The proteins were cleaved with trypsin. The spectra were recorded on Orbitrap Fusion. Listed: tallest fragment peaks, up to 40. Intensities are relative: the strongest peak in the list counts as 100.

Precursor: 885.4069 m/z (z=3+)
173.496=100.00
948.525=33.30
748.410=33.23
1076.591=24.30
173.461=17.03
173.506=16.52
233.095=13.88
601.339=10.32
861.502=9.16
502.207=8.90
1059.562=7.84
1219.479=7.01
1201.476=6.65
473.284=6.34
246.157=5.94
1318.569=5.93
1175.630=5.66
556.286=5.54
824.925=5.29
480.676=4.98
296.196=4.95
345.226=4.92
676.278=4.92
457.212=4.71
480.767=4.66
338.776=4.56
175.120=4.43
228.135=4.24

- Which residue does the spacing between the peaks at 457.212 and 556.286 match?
  The match is valine (V): gap 99.074, residue mass 99.068.

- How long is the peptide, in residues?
  Residue count: 23.

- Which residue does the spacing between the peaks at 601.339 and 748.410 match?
  Subtraction gives 147.071, which matches the residue mass of phenylalanine (F) (147.068).

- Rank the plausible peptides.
    C(+58.01)VPVVC(+58.01)DSSQESEVQSLFQQVAR, 0.99

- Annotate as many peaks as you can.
  175.12 is y1 +R | 246.16 is y2 +A | 345.23 is y3 +V | 473.28 is y4 +Q | 601.34 is y5 +Q | 748.41 is y6 +F | 861.50 is y7 +L | 948.53 is y8 +S | 1076.59 is y9 +Q | 824.93 is y14^2 | 457.21 is b4 | 556.29 is b5 +V | 1059.56 is y9-NH3 | 233.10 is a2 | 228.14 is int(VQ) | 296.20 is int(VPV)

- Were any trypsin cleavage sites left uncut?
  None.

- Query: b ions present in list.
  b4 and b5.

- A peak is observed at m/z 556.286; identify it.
  The identity of the m/z 556.286 peak is b5: the first 5 residues (CVPVV), charge 1+.

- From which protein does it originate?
  Dehydrogenase/reductase SDR family member 1 (DHRS1, A0A8D1G0F8), residues 58 to 80 (not unique: other genes encoding it, 1).